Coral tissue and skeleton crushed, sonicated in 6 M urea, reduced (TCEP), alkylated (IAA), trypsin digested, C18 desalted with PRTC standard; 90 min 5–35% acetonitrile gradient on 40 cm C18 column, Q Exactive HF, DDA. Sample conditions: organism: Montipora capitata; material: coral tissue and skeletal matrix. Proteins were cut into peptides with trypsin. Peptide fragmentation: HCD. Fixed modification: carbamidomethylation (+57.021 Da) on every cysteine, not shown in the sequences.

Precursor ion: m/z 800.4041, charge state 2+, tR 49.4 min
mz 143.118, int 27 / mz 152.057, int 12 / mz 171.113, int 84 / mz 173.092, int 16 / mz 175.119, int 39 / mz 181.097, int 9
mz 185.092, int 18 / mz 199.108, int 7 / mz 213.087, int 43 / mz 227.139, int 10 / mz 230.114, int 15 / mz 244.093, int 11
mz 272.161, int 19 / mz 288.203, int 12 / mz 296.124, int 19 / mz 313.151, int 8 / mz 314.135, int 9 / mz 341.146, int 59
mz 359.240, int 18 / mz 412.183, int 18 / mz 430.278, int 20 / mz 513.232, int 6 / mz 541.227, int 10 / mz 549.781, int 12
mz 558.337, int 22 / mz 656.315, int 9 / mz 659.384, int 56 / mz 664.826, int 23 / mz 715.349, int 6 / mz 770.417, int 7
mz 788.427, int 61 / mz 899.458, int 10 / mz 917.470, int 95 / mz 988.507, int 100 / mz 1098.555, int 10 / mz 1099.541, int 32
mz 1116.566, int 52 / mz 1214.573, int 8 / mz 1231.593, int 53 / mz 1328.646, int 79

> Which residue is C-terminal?
R = arginine.

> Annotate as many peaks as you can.
175.119 is y1, 288.203 is y2, 359.240 is y3, 430.278 is y4, 558.337 is y5, 659.384 is y6, 788.427 is y7, 917.470 is y8, 988.507 is y9, 1116.566 is y10, 1231.593 is y11, 1328.646 is y12, 664.826 is y12(2+), 715.349 is y13(2+), 171.113 is b2, 272.161 is b3, 770.417 is y7-H2O, 899.458 is y8-H2O, 1098.555 is y10-H2O, 1099.541 is y10-NH3, 549.781 is y10-H2O(2+), 1214.573 is y11-NH3, 656.315 is y12-NH3(2+), 143.118 is a2, 173.092 is internal-AT, 181.097 is internal-TP-H2O, 185.092 is internal-PD-CO, 199.108 is internal-TP, 213.087 is internal-PD, 230.114 is internal-TQ, 244.093 is internal-DQ, 296.124 is internal-TPD-H2O, 314.135 is internal-TPD, 341.146 is internal-PDQ, 412.183 is internal-PDQA, 541.227 is internal-PDQAE

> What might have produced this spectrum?
VATPDQAEETQAAIR
Probability: 0.99
Other possibilities: n/a

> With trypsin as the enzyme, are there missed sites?
Missed sites: 0.

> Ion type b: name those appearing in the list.
b2 and b3.

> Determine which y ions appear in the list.
y1, y2, y3, y4, y5, y6, y7, y8, y9, y10, y11, y12 and y13.